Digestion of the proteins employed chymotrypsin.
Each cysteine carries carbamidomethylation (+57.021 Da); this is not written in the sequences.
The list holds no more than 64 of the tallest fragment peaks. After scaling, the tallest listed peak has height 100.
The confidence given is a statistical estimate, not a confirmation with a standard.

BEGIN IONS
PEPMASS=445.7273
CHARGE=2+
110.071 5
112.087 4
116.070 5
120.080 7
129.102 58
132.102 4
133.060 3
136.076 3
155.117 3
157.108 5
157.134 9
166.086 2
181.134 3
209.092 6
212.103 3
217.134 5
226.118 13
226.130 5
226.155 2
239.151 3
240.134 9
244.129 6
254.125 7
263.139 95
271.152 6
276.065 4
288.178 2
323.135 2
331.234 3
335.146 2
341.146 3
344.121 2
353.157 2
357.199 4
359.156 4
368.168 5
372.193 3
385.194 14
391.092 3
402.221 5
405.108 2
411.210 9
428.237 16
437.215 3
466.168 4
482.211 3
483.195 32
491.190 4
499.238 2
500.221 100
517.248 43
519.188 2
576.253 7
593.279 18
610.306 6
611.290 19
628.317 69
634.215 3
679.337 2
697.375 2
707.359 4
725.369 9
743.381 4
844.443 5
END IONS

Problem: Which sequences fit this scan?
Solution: RNNDKPF
Certainty: very strong

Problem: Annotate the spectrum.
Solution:
- 112.09: imm R-NH3
- 120.08: imm F
- 166.09: y1
- 226.16: int(KP)
- 244.13: int(DK)
- 254.13: b2-NH3
- 263.14: y2
- 271.15: b2
- 344.12: int(NND)
- 357.20: a3
- 368.17: b3-NH3
- 385.19: b3
- 437.22: parent-NH3++
- 482.21: b4-H2O
- 483.20: b4-NH3
- 500.22: b4
- 610.31: b5-H2O
- 611.29: b5-NH3
- 628.32: b5
- 697.38: a6
- 707.36: b6-H2O
- 725.37: b6

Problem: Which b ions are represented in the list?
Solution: b2, b3, b4, b5 and b6.

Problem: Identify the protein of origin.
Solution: Elongation factor G, mitochondrial (gfm-1, Q9XV52), residues 344 to 350 (not unique: other genes encoding it, 1).

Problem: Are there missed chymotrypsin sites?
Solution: Count: 0.